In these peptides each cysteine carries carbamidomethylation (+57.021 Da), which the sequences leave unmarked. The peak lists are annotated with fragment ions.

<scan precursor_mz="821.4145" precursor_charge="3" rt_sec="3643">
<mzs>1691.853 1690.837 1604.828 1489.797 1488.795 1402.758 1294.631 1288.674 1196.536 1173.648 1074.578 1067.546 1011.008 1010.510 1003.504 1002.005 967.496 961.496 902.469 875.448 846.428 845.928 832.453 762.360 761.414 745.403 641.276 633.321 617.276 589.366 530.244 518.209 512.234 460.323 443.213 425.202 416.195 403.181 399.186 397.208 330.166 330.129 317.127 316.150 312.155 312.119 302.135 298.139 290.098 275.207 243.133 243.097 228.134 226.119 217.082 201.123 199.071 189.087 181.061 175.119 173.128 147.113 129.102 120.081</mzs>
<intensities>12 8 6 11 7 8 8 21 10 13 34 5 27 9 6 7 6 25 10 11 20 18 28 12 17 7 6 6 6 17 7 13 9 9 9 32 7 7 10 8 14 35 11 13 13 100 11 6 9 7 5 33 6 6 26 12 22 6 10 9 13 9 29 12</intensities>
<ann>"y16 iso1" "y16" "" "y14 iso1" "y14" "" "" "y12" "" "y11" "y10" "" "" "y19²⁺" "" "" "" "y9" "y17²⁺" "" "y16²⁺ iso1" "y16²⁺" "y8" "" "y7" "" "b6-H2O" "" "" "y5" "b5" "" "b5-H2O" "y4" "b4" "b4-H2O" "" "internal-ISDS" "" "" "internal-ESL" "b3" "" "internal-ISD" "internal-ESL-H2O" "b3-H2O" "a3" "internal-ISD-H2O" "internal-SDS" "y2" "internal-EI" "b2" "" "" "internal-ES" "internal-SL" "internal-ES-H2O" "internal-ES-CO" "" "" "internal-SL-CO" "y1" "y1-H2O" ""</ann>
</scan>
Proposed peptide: (ac)-AESLSEISDSLDVLEAGDEGKKK
Certainty: 0.99
Alternatives: none
Mods: acetylation on the N-terminus | Bonds covered: 17 of 22 | Protein: Acrosomal protein KIAA1210 (KIAA1210, Q9ULL0) | Protein's organism: Homo sapiens | Order not fixed by the main ion series: A1-E2, S8-D9, S10-L11, G17-D18, G20-K21

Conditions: Sample: Homo sapiens. Experimental condition: clinical group: histologically normal; time: fetal; material: testis; extract: basic reversed-phase peptide fractionation; method: basic reversed-phase fractionation, LTQ Orbitrap Elite; fraction: 23. Fragmentation method: HCD.